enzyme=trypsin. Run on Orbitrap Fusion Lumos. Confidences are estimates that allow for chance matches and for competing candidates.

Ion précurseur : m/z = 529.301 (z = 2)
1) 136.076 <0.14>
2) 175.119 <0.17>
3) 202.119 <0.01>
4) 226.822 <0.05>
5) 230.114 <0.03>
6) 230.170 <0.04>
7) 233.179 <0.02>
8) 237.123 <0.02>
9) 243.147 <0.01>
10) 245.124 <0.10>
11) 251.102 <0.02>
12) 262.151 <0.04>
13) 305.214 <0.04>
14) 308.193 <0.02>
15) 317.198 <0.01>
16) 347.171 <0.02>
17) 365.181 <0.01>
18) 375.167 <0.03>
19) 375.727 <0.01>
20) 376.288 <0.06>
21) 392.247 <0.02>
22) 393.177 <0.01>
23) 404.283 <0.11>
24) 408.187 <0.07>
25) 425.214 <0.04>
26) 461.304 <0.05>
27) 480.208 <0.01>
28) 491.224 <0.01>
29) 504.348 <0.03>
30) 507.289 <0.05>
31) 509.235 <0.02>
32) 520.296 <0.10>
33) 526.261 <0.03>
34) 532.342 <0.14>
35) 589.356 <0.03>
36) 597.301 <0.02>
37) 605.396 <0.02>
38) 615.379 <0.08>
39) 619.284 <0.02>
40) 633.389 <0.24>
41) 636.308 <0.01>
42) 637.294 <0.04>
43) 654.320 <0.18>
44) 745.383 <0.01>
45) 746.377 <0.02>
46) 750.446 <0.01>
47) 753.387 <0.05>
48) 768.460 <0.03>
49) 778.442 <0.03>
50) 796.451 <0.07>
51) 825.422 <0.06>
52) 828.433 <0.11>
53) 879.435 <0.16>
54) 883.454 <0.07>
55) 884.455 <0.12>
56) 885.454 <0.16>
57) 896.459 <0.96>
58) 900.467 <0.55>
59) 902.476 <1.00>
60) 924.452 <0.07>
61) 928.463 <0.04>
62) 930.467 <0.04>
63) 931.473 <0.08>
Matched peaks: 175.119 -> y1 +R, 262.151 -> y2 +S, 425.214 -> y3 +Y, 526.261 -> y4 +T, 597.301 -> y5 +A, 654.320 -> y6 +G, 404.283 -> b1 +[+304.2071]-V, 461.304 -> b2 +G, 532.342 -> b3 +A, 633.389 -> b4 +T, 796.451 -> b5 +Y, 245.124 -> y2-NH3, 408.187 -> y3-NH3, 509.235 -> y4-NH3, 636.308 -> y6-H2O, 637.294 -> y6-NH3, 615.379 -> b4-H2O, 778.442 -> b5-H2O, 376.288 -> a1, 504.348 -> a3, 605.396 -> a4, 768.460 -> a5, 520.296 -> precursor-H2O++, 230.114 -> int. GAT, 393.177 -> int. GATY, 136.076 -> Imm-Y, 305.214 -> whole tag
Best match: [+304.2071]-VGATYSR, probability 0.99
Molecular formula: C40[13C]7H77N11[15N]2O14; Theoretical neutral mass: 1056.5888 Da; Bonds covered: 6 of 6; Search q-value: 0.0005; Order not fixed by the main ion series: none